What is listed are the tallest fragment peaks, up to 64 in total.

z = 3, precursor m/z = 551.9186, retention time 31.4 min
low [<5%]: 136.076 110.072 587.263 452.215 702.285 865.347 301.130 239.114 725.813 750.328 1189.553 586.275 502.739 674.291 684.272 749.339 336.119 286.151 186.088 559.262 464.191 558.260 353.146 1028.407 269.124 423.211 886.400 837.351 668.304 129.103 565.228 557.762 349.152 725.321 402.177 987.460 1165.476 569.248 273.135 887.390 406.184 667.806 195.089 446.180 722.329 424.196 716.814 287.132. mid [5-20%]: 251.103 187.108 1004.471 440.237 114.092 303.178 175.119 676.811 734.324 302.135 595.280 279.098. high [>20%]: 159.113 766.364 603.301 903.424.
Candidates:
1. SVDYGQTHYYHQR - firm
Mods: none
Molecular formula: C73H100N22O23
Error: +0.5 ppm
Bond coverage: 10 of 12
Source protein: Protein Smaug homolog 1 (SAMD4A, Q9UPU9)
Residues: 168-180
Measured neutral mass: 1652.734 Da
Residues the ladder does not order: S1-V2, G5-Q6
Peak identities: {"110.072": "immonium H", "136.076": "immonium Y", "159.113": "a2", "175.119": "y1", "186.088": "int(GQ)", "187.108": "b2", "239.114": "int(TH)", "251.103": "int(DY-CO)", "273.135": "int(HY-CO)", "279.098": "int(DY)", "286.151": "y2-NH3", "301.130": "int(HY)", "302.135": "b3", "303.178": "y2", "336.119": "int(DYG)", "349.152": "int(YGQ)", "402.177": "int(THY)", "423.211": "y3-NH3", "424.196": "int(GQTH)", "440.237": "y3", "452.215": "y6++", "464.191": "int(HYY)", "502.739": "y7++", "557.762": "y8-H2O++", "558.260": "y8-NH3++", "586.275": "y4-NH3", "595.280": "y9++", "603.301": "y4", "667.806": "y10-H2O++", "668.304": "y10-NH3++", "676.811": "y10++", "725.321": "y11-H2O++", "725.813": "y11-NH3++", "734.324": "y11++", "749.339": "y5-NH3", "766.364": "y5", "886.400": "y6-NH3", "903.424": "y6", "1004.471": "y7", "1189.553": "y9"}

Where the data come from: The sample was sourced from Homo sapiens. Fragmentation technique: HCD.